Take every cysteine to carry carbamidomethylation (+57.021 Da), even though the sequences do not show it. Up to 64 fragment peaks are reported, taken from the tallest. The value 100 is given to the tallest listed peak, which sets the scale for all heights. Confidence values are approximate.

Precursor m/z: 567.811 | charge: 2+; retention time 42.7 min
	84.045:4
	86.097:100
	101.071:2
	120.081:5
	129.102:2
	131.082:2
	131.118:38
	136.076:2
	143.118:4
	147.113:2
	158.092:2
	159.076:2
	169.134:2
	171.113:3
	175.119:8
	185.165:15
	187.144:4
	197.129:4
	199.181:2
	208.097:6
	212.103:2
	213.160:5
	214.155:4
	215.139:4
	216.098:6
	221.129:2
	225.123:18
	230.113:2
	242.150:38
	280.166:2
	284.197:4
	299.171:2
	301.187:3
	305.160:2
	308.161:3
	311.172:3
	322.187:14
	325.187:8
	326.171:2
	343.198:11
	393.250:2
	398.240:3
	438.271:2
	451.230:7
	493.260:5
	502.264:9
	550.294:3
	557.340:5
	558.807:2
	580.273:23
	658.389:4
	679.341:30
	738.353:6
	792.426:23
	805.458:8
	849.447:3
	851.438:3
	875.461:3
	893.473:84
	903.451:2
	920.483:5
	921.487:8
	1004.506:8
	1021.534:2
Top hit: LQTLVEEFR
Assignment confidence: 0.99
Chemical formula: C51H83N13O16
Theoretical neutral mass: 1133.6081 Da
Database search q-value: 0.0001
Species: Synechocystis sp.
Order not fixed by the main ion series: none
Explained peaks:
m/z 84.045: immonium E-H2O
m/z 86.097: immonium L/I
m/z 101.071: immonium Q
m/z 120.081: immonium F
m/z 158.092: y_1-NH3
m/z 175.119: y_1
m/z 185.165: int(LV-CO)
m/z 187.144: int(TL-CO)
m/z 197.129: int(TL-H2O)
m/z 212.103: int(QT-H2O)
m/z 213.160: int(LV)
m/z 214.155: a_2
m/z 215.139: int(TL)
m/z 225.123: b_2-NH3
m/z 230.113: int(QT)
m/z 242.150: b_2
m/z 305.160: y_2-NH3
m/z 322.187: y_2
m/z 325.187: b_3-H2O
m/z 326.171: b_3-NH3
m/z 343.198: b_3
m/z 438.271: b_4-H2O
m/z 451.230: y_3
m/z 502.264: y_8-H2O²⁺
m/z 558.807: precursor-H2O²⁺
m/z 580.273: y_4
m/z 679.341: y_5
m/z 792.426: y_6
m/z 875.461: y_7-H2O
m/z 893.473: y_7
m/z 1004.506: y_8-NH3
m/z 1021.534: y_8

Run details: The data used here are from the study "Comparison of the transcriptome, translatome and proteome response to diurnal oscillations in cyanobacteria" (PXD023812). Sample source (organism): Synechocystis sp. PCC 6803 substr. GT-I. Conditions of this sample: strain: PCC 6803 substrain GT-I; material: cells; medium: BG-11; setting: turbidostat photobioreactor, artificial day-night light regime, 7% CO2. Enzymatic digestion was performed using trypsin. How were the spectra acquired? On Q Exactive HF, using HCD.